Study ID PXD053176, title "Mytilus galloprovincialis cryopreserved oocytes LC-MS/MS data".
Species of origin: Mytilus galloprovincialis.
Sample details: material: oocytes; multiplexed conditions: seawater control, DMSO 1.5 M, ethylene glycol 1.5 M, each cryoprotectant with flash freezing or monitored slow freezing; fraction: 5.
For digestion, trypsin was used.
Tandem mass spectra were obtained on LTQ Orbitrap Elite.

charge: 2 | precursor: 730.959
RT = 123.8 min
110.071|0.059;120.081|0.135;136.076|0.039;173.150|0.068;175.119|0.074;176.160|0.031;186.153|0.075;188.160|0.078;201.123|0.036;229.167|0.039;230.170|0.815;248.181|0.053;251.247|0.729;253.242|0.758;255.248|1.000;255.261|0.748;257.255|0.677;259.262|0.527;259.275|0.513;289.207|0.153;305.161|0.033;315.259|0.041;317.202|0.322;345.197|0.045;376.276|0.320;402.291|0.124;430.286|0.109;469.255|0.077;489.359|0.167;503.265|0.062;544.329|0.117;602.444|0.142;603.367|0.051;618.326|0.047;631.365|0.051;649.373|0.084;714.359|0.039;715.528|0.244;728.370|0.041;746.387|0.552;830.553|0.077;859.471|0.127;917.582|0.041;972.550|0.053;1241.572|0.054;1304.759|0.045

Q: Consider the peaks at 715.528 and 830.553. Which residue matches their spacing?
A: The spacing comes out at 115.025. That corresponds to asparagine (N) with deamidation, residue mass 115.027.

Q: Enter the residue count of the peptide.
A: 9 residues long.

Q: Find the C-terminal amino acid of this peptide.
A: Lysine, K.

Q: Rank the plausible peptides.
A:
* (tmt)-SINSN(deam)ILLK(tmt) (0.99)

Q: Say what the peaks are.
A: 230.170 intact tag; 289.207 a1; 317.202 b1; 376.276 y1; 402.291 a2; 430.286 b2; 489.359 y2; 544.329 b3; 602.444 y3; 603.367 a4; 631.365 b4; 715.528 y4; 746.387 b5; 830.553 y5; 859.471 b6; 917.582 y6; 972.550 b7

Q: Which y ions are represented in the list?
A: y1, y2, y3, y4, y5 and y6.

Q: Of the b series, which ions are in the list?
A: b1, b2, b3, b4, b5, b6 and b7.

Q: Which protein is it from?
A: Vitellinogen open beta-sheet domain-containing protein (MGAL_10B011716, A0A8B6HL13), residues 1455 to 1463 (shared; other genes: 1).

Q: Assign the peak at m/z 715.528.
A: m/z 715.528: y4, the last 4 residues (ILLK), charge 1+.